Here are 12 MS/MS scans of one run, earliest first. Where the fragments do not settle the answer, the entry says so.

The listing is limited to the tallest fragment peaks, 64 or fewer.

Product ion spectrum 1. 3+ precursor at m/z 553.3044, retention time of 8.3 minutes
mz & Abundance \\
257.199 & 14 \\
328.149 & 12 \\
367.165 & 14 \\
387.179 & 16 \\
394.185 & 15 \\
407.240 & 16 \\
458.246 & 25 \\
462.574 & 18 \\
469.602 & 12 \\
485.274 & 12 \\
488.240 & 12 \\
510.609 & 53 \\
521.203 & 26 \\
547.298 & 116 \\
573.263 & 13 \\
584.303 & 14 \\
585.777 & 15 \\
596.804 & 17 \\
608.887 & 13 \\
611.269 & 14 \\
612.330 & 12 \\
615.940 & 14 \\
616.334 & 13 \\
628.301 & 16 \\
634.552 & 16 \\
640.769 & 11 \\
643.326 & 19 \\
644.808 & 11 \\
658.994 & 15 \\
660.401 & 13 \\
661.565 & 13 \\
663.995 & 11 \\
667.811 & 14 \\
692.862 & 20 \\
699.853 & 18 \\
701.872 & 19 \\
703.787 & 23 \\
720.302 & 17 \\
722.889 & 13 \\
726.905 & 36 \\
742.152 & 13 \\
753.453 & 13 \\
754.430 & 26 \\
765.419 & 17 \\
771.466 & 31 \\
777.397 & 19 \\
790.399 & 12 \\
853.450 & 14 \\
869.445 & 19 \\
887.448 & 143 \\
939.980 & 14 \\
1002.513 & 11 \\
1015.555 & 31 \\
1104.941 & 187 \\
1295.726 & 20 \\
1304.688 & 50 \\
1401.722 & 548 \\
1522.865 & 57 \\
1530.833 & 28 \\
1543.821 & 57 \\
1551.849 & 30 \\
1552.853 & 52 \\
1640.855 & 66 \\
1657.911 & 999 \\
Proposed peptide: KKPTSTKPSSSAPRVS 0.99
Precursor mass error: -14.8 ppm
Intensity explained: 68%
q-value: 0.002
Annotation:
| m/z | ion |
|---|---|
| 257.20 | b2 |
| 387.18 | y8-NH3++ |
| 510.61 | y15+++ |
| 547.30 | p-H2O+++ |
| 612.33 | internal PTSTKP |
| 616.33 | y6 |
| 692.86 | y14-NH3++ |
| 753.45 | b7-H2O |
| 754.43 | b7-NH3 |
| 765.42 | y15++ |
| 771.47 | b7 |
| 790.40 | y8 |
| 869.45 | y9-H2O |
| 887.45 | y9 |
| 1015.56 | y10 |
| 1304.69 | y13 |
| 1401.72 | y14 |
| 1552.85 | b15 |
| 1657.91 | p |

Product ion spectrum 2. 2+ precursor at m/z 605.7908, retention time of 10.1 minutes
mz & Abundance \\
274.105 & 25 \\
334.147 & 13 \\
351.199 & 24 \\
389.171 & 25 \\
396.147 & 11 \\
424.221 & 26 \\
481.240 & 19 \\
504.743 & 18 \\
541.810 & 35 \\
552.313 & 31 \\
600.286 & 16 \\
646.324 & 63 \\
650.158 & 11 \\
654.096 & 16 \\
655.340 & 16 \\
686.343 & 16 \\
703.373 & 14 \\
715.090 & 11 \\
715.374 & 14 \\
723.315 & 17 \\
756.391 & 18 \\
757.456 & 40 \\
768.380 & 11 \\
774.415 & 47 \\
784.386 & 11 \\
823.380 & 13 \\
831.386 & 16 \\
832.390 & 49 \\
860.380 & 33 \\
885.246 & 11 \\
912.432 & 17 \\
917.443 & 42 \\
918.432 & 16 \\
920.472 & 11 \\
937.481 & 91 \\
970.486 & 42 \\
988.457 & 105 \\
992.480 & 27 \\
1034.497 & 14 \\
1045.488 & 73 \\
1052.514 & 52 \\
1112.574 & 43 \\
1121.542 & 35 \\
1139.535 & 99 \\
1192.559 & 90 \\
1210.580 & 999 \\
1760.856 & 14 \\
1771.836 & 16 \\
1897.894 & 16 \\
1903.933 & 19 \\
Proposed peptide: ASDYKSAHKGF 0.99
Precursor mass error: -8.9 ppm
Intensity explained: 70%
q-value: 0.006
Annotation:
| m/z | ion |
|---|---|
| 274.11 | b3 |
| 351.20 | y3 |
| 424.22 | internal KSAH |
| 646.32 | y6 |
| 723.32 | b7 |
| 774.42 | y7 |
| 832.39 | a8 |
| 860.38 | b8 |
| 937.48 | y8 |
| 988.46 | b9 |
| 1034.50 | y9-H2O |
| 1045.49 | b10 |
| 1052.51 | y9 |
| 1121.54 | y10-H2O |
| 1139.54 | y10 |
| 1210.58 | p |

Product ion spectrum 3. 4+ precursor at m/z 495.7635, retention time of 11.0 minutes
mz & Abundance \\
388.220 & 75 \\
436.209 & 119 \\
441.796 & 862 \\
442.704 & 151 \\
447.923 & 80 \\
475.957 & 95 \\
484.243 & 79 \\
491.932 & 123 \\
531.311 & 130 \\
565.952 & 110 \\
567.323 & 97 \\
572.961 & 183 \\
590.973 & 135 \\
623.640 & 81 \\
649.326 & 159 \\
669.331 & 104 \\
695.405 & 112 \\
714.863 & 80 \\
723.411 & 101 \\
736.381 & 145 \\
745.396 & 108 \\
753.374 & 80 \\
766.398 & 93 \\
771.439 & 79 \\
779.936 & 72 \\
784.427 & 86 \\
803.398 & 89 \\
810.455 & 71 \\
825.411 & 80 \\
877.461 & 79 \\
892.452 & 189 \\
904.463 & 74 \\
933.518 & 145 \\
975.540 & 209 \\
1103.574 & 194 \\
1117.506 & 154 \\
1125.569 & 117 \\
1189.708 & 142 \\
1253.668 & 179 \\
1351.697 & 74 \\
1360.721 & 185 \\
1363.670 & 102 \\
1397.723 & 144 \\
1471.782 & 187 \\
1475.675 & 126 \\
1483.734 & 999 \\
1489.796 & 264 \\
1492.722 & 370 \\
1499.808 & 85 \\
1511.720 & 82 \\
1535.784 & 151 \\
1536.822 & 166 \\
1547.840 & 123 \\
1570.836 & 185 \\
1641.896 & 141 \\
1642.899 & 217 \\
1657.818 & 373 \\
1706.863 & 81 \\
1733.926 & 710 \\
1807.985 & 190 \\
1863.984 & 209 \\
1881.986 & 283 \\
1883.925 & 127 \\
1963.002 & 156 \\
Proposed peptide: unknown

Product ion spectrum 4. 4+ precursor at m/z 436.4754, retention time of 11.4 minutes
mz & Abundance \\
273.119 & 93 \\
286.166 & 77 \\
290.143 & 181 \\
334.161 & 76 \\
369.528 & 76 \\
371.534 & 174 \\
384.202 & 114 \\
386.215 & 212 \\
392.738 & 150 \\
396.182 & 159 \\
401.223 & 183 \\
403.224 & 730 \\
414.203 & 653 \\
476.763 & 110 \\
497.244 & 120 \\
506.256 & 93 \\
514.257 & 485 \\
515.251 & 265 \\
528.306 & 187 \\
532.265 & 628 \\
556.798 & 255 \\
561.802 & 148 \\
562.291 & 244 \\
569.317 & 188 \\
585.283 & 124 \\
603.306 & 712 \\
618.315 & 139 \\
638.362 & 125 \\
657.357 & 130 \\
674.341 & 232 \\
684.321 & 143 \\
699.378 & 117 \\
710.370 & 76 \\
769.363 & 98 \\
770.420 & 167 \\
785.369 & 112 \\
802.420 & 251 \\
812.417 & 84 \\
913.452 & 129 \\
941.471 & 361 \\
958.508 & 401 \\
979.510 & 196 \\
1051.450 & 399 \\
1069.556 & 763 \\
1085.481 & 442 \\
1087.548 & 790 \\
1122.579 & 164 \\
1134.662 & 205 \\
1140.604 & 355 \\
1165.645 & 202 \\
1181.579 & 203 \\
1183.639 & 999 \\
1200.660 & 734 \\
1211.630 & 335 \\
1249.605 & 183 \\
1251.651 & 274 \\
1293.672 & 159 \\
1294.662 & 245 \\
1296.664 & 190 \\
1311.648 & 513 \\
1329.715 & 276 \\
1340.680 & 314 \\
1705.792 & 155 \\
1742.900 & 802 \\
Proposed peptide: RQEELERKAAELDR 0.98
Precursor mass error: -19.8 ppm
Intensity explained: 63%
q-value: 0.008
Annotation:
| m/z | ion |
|---|---|
| 273.12 | y2-NH3 |
| 290.14 | y2 |
| 386.22 | a3 |
| 403.22 | y3 |
| 414.20 | b3 |
| 514.26 | y4-H2O |
| 515.25 | y4-NH3 |
| 532.27 | y4 |
| 561.80 | b9-H2O++ |
| 562.29 | b9-NH3++ |
| 585.28 | y5-H2O |
| 603.31 | y5 |
| 674.34 | y6 |
| 785.37 | b6 |
| 802.42 | y7 |
| 941.47 | b7 |
| 958.51 | y8 |
| 1069.56 | b8 |
| 1087.55 | y9 |
| 1122.58 | b9-H2O |
| 1140.60 | b9 |
| 1183.64 | y10-NH3 |
| 1200.66 | y10 |
| 1211.63 | b10 |
| 1329.72 | y11 |
| 1340.68 | b11 |
| 1742.90 | p |

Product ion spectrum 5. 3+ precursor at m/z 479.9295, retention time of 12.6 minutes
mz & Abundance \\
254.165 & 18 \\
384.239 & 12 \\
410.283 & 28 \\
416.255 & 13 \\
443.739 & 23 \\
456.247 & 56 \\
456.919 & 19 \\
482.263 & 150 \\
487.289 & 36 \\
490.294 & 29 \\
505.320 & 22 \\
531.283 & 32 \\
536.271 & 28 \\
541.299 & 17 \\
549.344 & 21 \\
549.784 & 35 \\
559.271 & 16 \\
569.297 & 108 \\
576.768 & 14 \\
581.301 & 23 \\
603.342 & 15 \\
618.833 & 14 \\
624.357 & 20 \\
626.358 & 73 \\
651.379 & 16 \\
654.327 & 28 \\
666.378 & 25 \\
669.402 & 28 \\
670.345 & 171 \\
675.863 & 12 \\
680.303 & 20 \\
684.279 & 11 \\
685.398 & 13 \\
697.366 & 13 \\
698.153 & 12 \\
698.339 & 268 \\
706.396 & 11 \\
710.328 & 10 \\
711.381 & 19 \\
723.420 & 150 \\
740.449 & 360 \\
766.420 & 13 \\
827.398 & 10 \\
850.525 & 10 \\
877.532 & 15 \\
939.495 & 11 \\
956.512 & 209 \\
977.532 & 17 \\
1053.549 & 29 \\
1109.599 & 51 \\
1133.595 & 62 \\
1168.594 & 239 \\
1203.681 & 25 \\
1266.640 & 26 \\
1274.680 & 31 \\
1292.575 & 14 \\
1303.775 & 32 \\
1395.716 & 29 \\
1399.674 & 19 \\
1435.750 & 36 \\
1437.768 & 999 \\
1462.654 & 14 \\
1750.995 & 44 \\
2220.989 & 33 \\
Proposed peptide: LRPDSEPRARLGA 0.98
Precursor mass error: -12.6 ppm
Intensity explained: 74%
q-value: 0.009
Annotation:
| m/z | ion |
|---|---|
| 384.24 | internal RAR |
| 416.26 | y4 |
| 482.26 | b4 |
| 487.29 | y5 |
| 536.27 | y10++ |
| 541.30 | a5 |
| 569.30 | b5 |
| 581.30 | b10-NH3++ |
| 626.36 | y6-NH3 |
| 654.33 | y12-NH3++ |
| 670.35 | a6 |
| 698.34 | b6 |
| 723.42 | y7-NH3 |
| 740.45 | y7 |
| 939.50 | y9-NH3 |
| 956.51 | y9 |
| 1168.59 | y11 |
| 1274.68 | b11-NH3 |
| 1437.77 | p |

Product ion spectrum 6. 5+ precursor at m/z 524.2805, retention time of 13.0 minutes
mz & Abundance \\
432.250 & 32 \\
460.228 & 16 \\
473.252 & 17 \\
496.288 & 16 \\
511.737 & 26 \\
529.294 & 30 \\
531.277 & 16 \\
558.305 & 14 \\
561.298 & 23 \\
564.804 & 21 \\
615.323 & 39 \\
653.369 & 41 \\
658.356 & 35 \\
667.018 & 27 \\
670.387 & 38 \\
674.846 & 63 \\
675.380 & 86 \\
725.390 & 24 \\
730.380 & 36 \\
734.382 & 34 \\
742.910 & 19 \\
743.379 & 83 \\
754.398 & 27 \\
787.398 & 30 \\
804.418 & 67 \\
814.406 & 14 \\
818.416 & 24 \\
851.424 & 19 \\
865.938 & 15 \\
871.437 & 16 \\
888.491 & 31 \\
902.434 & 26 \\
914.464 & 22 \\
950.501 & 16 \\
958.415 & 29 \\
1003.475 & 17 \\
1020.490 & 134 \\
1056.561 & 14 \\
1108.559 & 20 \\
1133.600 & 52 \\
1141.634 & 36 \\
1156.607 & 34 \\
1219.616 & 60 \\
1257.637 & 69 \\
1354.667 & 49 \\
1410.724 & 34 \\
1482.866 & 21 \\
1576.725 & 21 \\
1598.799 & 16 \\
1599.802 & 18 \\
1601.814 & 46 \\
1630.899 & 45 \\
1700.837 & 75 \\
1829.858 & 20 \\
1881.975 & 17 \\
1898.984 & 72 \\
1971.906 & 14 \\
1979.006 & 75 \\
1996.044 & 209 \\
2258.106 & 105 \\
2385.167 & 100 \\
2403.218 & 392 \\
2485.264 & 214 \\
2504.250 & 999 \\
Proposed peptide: LTKNEREREIQSITDESRGSIR 0.99
Precursor mass error: +3.1 ppm
Intensity explained: 57%
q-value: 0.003
Annotation:
| m/z | ion |
|---|---|
| 432.25 | y4 |
| 460.23 | y8++ |
| 558.31 | y10-H2O++ |
| 658.36 | y6-NH3 |
| 674.85 | y12++ |
| 675.38 | y6 |
| 725.39 | b6-NH3 |
| 734.38 | b12-NH3++ |
| 742.91 | b12++ |
| 787.40 | y7-NH3 |
| 804.42 | y7 |
| 871.44 | b7 |
| 902.43 | y8-NH3 |
| 1003.48 | y9-NH3 |
| 1020.49 | y9 |
| 1133.60 | y10 |
| 1156.61 | b9 |
| 2258.11 | y19-NH3 |
| 2385.17 | y20-H2O |
| 2403.22 | y20 |
| 2504.25 | y21 |

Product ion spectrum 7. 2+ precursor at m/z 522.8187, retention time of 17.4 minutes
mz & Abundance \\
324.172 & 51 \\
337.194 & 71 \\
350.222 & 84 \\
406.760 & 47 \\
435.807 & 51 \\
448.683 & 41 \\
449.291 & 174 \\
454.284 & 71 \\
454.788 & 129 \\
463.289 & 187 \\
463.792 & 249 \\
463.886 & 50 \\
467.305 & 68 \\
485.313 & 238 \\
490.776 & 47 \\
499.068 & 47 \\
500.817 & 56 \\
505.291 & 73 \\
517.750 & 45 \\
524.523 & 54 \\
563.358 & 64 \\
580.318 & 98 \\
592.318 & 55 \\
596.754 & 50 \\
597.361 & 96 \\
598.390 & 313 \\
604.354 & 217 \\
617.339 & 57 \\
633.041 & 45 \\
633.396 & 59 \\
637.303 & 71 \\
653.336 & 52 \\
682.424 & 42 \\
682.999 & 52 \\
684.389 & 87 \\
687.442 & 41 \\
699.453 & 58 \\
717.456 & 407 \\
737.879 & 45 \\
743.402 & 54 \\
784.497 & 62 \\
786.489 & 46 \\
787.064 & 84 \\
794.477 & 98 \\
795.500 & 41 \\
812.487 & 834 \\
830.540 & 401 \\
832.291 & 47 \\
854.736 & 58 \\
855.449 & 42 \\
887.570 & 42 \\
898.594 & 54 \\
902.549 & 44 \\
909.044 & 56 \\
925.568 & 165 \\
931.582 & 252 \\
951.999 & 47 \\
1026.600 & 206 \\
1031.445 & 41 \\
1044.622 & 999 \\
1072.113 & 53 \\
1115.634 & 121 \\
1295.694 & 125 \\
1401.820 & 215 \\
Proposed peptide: [Acetyl]-ATLLRSKLT 0.99
Precursor mass error: -10.6 ppm
Intensity explained: 56%
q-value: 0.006
Annotation:
| m/z | ion |
|---|---|
| 350.22 | y6-H2O++ |
| 406.76 | b7++ |
| 454.28 | b8-H2O++ |
| 454.79 | b8-NH3++ |
| 463.29 | b8++ |
| 485.31 | internal LRSK |
| 597.36 | b5 |
| 604.35 | y5 |
| 684.39 | b6 |
| 699.45 | y6-H2O |
| 717.46 | y6 |
| 784.50 | a7 |
| 794.48 | b7-H2O |
| 812.49 | b7 |
| 830.54 | y7 |
| 925.57 | b8 |
| 931.58 | y8 |
| 1044.62 | p |

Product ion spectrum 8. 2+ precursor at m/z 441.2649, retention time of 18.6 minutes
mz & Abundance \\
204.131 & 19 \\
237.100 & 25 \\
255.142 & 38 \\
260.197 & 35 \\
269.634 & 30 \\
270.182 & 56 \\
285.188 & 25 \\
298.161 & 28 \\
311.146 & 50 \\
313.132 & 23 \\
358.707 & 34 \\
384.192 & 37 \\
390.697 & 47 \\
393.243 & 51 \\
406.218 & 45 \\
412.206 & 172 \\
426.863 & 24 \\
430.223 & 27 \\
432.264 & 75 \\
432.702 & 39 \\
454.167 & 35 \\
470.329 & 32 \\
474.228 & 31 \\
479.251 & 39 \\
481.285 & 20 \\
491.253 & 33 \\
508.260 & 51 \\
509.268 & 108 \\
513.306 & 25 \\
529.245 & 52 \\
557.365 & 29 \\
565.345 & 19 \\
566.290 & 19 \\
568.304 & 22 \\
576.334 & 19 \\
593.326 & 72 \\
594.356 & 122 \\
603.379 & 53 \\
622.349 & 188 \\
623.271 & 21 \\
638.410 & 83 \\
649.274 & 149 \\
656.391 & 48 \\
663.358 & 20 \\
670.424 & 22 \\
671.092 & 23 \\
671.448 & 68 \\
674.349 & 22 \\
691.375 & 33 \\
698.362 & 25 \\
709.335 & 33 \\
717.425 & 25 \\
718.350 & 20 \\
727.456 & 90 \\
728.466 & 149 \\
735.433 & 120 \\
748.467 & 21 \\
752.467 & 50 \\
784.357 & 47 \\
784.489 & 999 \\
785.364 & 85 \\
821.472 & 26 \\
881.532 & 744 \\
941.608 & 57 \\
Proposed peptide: PGGLSPLLK 0.90
Precursor mass error: -26.0 ppm
Intensity explained: 59%
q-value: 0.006
Annotation:
| m/z | ion |
|---|---|
| 260.20 | y2 |
| 270.18 | y5-H2O++ |
| 412.21 | b5 |
| 432.26 | p-H2O++ |
| 470.33 | y4 |
| 491.25 | b6-H2O |
| 509.27 | b6 |
| 557.37 | y5 |
| 594.36 | a7 |
| 622.35 | b7 |
| 670.42 | y6 |
| 717.43 | b8-H2O |
| 727.46 | y7 |
| 735.43 | b8 |
| 784.49 | y8 |
| 881.53 | p |

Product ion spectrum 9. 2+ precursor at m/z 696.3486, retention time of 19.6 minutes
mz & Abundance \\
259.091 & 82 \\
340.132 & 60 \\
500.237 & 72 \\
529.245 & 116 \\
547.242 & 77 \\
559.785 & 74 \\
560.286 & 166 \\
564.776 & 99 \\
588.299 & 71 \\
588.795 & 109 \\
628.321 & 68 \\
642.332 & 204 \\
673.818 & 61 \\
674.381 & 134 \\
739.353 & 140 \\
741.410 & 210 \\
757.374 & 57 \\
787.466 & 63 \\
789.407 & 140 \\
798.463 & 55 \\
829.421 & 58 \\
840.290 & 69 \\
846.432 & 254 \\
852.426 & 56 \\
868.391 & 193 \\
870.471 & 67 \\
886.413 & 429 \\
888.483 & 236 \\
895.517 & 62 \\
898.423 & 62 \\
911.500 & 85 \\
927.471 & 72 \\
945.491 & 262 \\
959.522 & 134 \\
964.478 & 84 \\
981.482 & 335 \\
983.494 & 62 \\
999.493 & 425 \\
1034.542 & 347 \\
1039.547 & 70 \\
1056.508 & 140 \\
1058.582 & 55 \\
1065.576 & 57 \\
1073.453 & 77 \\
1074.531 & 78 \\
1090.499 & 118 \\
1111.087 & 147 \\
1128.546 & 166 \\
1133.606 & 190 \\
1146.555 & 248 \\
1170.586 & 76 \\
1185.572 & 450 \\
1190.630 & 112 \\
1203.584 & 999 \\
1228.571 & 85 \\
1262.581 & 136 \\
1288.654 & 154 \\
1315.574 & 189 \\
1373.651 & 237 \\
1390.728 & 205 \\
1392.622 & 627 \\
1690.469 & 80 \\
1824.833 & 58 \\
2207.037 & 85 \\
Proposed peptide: EEVGDKVELFGLG 0.99
Precursor mass error: -11.0 ppm
Intensity explained: 42%
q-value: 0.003
Annotation:
| m/z | ion |
|---|---|
| 259.09 | b2 |
| 564.78 | b10-H2O++ |
| 739.35 | b7-H2O |
| 757.37 | b7 |
| 868.39 | b8-H2O |
| 886.41 | b8 |
| 959.52 | y9-H2O |
| 981.48 | b9-H2O |
| 999.49 | b9 |
| 1034.54 | y10 |
| 1128.55 | b10-H2O |
| 1133.61 | y11 |
| 1146.56 | b10 |
| 1185.57 | b11-H2O |
| 1203.58 | b11 |

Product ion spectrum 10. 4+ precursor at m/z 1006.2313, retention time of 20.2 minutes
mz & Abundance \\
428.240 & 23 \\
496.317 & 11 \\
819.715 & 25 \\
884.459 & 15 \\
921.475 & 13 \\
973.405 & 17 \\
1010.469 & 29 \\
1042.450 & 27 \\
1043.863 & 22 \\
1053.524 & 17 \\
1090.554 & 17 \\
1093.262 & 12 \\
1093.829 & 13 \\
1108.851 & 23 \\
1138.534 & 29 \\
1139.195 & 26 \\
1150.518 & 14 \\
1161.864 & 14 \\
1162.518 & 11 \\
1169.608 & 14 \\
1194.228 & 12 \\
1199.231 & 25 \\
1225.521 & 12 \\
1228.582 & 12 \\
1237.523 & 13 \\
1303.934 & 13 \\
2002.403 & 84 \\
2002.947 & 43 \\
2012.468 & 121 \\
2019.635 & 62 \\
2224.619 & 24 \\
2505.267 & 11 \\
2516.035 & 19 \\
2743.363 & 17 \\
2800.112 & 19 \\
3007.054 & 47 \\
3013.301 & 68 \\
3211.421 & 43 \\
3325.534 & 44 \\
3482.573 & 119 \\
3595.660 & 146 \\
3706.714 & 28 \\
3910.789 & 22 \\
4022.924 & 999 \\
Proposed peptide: not identified

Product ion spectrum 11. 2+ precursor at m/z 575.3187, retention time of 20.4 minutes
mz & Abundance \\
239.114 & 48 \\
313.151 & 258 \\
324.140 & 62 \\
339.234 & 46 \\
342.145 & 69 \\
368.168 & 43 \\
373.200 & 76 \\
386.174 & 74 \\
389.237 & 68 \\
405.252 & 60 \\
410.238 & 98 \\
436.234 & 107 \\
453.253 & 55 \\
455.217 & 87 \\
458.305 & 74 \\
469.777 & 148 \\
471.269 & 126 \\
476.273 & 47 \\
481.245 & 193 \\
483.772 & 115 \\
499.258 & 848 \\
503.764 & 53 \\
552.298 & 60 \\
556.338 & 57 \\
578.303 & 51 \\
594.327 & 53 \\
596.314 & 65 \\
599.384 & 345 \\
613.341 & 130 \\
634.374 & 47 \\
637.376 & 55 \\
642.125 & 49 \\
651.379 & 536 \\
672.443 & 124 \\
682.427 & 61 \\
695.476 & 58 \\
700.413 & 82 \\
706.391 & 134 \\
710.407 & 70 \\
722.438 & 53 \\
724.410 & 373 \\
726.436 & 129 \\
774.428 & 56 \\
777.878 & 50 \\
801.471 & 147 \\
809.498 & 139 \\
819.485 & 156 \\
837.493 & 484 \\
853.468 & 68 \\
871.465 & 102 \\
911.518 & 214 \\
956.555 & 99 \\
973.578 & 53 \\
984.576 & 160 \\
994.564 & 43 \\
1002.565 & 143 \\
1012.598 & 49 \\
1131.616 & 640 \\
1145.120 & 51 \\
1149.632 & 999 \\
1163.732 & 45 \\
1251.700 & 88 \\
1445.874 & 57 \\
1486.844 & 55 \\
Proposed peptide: HTFLPKIFF 0.99
Precursor mass error: -13.4 ppm
Intensity explained: 59%
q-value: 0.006
Annotation:
| m/z | ion |
|---|---|
| 239.11 | b2 |
| 313.15 | y2 |
| 339.23 | internal LPK |
| 368.17 | b3-H2O |
| 386.17 | b3 |
| 410.24 | b7-H2O++ |
| 471.27 | a4 |
| 481.25 | b4-H2O |
| 483.77 | b8-H2O++ |
| 499.26 | b4 |
| 578.30 | b5-H2O |
| 596.31 | b5 |
| 634.37 | y5-NH3 |
| 651.38 | y5 |
| 706.39 | b6-H2O |
| 724.41 | b6 |
| 809.50 | a7 |
| 819.49 | b7-H2O |
| 837.49 | b7 |
| 911.52 | y7 |
| 956.56 | a8 |
| 984.58 | b8 |
| 994.56 | y8-H2O |
| 1012.60 | y8 |
| 1149.63 | p |

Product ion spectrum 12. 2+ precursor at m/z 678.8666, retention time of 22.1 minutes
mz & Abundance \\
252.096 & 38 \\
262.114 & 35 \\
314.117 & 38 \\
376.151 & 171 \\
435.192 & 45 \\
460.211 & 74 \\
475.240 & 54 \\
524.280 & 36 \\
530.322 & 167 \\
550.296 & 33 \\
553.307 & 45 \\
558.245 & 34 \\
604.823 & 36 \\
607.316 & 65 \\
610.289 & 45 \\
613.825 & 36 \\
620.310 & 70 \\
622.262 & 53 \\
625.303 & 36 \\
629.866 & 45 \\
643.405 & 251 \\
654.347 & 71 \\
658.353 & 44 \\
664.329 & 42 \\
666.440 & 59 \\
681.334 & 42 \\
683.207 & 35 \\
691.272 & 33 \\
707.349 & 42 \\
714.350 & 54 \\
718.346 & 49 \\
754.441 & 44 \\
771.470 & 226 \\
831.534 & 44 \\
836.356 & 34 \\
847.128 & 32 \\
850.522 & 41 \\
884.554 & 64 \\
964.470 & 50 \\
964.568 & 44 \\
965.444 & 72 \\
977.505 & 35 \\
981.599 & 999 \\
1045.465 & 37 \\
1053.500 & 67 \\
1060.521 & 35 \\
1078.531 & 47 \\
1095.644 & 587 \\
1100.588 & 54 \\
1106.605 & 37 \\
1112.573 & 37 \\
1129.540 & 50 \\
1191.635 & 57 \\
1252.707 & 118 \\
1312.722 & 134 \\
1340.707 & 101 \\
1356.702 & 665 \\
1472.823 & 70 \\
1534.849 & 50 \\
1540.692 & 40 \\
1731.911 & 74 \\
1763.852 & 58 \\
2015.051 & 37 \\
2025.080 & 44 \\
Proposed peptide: NFNPLQIERIL 0.90
Precursor mass error: -27.6 ppm
Intensity explained: 46%
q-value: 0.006
Annotation:
| m/z | ion |
|---|---|
| 262.11 | b2 |
| 376.15 | b3 |
| 530.32 | y4 |
| 604.82 | b10-NH3++ |
| 643.41 | y5 |
| 714.35 | b6 |
| 754.44 | y6-NH3 |
| 771.47 | y6 |
| 884.55 | y7 |
| 964.57 | y8-NH3 |
| 981.60 | y8 |
| 1095.64 | y9 |
| 1112.57 | b9 |

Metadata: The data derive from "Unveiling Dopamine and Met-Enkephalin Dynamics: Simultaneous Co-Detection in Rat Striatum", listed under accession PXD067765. The biological material was derived from Rattus norvegicus. Fast-scan cyclic voltammetry at carbon microelectrodes was used to co-detect dopamine and met-enkephalin release in rat striatal slices under electrical stimulation of varying parameters. Peptides released from slices were captured on C18 microbeads and analysed by mass spectrometry to validate the enkephalin signals. Conditions of this sample: material: striatal slice releasate; extract: C18 microbead capture. Protease: none. The peptides were measured on timsTOF Pro 2.